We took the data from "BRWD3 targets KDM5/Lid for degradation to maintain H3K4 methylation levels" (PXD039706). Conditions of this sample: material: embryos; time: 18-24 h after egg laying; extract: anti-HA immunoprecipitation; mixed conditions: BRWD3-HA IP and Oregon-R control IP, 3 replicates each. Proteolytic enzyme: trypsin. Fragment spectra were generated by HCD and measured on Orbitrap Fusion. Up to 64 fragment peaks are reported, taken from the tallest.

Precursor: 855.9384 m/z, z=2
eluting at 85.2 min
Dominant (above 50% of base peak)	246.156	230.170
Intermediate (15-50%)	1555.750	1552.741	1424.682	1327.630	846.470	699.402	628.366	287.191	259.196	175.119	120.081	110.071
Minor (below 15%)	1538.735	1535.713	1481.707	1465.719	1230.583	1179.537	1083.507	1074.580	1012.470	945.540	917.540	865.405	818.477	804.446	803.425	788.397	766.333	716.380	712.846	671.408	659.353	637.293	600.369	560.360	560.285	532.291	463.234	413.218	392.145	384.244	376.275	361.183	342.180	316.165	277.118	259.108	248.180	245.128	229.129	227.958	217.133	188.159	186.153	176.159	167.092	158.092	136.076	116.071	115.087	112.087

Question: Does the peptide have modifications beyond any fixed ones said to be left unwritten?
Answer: Yes - a TMT 6/10/11-plex tag on the N-terminus.

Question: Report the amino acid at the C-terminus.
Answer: Arginine, symbol R.

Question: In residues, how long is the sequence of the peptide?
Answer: The peptide has 13 residues.

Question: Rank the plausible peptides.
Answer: [TMT6plex]-GPPFAFVEFEDAR
Reliability: 99%
Next best: none

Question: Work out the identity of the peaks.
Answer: [(112.09, "imm. R-NH3"), (120.08, "imm. F"), (158.09, "y1-NH3"), (175.12, "y1"), (217.13, "PF-CO internal"), (229.13, "y2-NH3"), (230.17, "cleaved tag"), (245.13, "PF internal"), (246.16, "y2"), (259.11, "EF-H2O internal"), (259.20, "a1"), (277.12, "EF internal"), (287.19, "b1"), (316.17, "PFA internal"), (342.18, "PPF internal"), (361.18, "y3"), (384.24, "b2"), (392.15, "FED internal"), (413.22, "PPFA internal"), (463.23, "PFAF internal"), (560.29, "PPFAF internal"), (600.37, "a4"), (628.37, "b4"), (637.29, "y5"), (659.35, "PPFAFV internal"), (671.41, "a5"), (699.40, "b5"), (712.85, "y12++"), (766.33, "y6"), (818.48, "a6"), (846.47, "b6"), (865.41, "y7"), (917.54, "a7"), (945.54, "b7"), (1012.47, "y8"), (1074.58, "b8"), (1083.51, "y9"), (1230.58, "y10"), (1327.63, "y11"), (1424.68, "y12"), (1465.72, "b11")]

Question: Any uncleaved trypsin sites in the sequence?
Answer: No site was missed.